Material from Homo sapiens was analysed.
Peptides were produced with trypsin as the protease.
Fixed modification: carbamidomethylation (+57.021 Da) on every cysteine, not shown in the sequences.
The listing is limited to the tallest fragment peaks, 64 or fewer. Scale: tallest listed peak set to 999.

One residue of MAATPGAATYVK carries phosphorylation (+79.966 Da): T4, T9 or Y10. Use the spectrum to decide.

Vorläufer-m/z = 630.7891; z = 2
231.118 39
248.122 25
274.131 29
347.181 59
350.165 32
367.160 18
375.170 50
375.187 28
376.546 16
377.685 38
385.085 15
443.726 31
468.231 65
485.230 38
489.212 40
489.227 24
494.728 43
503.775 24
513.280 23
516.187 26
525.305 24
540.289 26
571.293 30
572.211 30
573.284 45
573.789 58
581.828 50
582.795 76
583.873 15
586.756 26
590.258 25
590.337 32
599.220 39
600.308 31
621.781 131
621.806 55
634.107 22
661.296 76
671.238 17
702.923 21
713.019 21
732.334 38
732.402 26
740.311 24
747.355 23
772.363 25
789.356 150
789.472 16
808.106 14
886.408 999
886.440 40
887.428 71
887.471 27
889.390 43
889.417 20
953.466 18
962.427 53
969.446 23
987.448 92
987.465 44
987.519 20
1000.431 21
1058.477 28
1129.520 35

Localization to Y10 is in line with y3 at 489.212 and b9 at 772.363; localization to T9 is not. Placement on Y10 fits y5 at 661.296, y7 at 789.356 and y8 at 886.408; placement on T4 does not. The peptide is MAATPGAATY(ph)VK; the site is Y10.

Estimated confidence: 0.99
Annotation:
ion	m/z
y8	886.408
y7	789.356
precursor-H2O²⁺	621.781
y9	987.448
y5	661.296
b4	375.170
y3	489.212
y9-H2O²⁺	485.230
y6	732.334
y11	1129.520
b9	772.363
y4	590.258
y9-H2O	969.446